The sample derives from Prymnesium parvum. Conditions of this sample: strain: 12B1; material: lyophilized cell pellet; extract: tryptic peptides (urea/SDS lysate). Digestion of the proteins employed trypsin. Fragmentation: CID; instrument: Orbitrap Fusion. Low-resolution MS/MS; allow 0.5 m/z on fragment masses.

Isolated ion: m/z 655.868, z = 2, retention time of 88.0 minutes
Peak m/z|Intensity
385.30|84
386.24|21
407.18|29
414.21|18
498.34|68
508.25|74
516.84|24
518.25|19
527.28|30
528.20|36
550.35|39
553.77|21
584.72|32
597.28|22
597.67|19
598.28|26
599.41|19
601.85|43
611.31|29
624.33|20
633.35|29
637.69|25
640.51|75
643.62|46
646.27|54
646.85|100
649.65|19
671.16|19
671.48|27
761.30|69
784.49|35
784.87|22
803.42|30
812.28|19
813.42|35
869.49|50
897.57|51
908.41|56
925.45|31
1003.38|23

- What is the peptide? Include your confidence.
  VSNLLIYTPYK
Match probability: 99%
Also possible: none

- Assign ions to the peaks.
  407.18	y3
508.25	y4
671.48	y5
784.49	y6
897.57	y7
414.21	b4
527.28	b5
640.51	b6
803.42	b7
646.85	precursor-H2O 2+

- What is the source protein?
  5'-nucleotidase (AB1Y20_017435, A0AB34JMN9), residues 751 to 761.